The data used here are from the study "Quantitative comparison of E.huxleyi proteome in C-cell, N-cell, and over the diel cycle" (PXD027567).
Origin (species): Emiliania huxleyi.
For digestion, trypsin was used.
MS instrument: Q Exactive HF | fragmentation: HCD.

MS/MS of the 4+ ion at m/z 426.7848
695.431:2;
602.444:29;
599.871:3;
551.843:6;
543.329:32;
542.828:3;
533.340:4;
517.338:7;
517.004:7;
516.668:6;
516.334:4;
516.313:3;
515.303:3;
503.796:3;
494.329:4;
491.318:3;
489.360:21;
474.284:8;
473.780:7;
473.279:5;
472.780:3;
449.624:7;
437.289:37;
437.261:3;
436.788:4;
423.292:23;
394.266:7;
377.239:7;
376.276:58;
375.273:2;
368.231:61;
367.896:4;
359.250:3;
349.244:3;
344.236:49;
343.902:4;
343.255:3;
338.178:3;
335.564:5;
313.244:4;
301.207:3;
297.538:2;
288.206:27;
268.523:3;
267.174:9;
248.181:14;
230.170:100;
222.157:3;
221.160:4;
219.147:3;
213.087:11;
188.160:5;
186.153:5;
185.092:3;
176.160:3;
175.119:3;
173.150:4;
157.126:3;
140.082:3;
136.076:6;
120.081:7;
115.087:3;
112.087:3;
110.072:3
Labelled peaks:
m/z 230.170: cleaved tag
m/z 368.231: b_5(3+)
m/z 376.276: y_1
m/z 437.289: b_3-17(2+)
m/z 543.329: b_5-17(2+)
m/z 602.444: y_3
m/z 489.360: y_2
m/z 213.087: internal PD
m/z 267.174: b_2(2+)
m/z 377.239: b_1
m/z 120.081: immonium F
m/z 551.843: b_5(2+)
m/z 533.340: b_2
m/z 494.329: b_4(2+)
m/z 359.250: y_1-17
m/z 516.313: b_2-17
m/z 599.871: b_6-17(2+)
m/z 185.092: internal PD-28
m/z 349.244: a_1
m/z 112.087: immonium R-17
m/z 297.538: b_3(3+)
Shortlist:
* (+229.16)-FRK(+229.16)PDLLK(+229.16) (0.99)
Modifications: a TMT 6/10/11-plex tag on the N-terminus, a TMT 6/10/11-plex tag on K3 and a TMT 6/10/11-plex tag on K8
Explained intensity: 60%
Backbone bonds with an ion: 7 of 7
Measured neutral mass: 1703.110 Da
Residues the ladder does not order: none